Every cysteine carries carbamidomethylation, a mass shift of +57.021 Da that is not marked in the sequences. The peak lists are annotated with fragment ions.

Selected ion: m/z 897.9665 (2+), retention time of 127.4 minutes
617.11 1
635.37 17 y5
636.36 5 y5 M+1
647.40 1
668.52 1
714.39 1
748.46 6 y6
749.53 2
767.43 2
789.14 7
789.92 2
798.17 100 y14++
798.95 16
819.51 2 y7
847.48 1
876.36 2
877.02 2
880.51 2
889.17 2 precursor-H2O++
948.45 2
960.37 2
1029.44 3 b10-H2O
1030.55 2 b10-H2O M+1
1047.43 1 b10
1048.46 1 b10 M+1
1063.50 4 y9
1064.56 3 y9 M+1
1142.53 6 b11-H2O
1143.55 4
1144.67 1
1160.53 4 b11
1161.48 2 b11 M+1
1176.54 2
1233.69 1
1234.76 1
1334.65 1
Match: SIPYGTIDEALPYLSR
ID confidence: 99%
Alternatives: nothing close
Modified residues: none | Elemental formula: C82H127N19O26 | Precursor mass error: -0.8 ppm | Matched intensity: 75% | Bond coverage: 5 of 15 | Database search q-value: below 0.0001

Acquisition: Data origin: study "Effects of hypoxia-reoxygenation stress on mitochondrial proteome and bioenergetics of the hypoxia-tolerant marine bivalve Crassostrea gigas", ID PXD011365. Derived from Magallana gigas. Sample details: material: gill mitochondria; extract: phosphoprotein-enriched mitochondrial proteins. The sample was digested using trypsin. How were the ions fragmented? By CID. Low-resolution MS/MS; allow 0.5 m/z on fragment masses.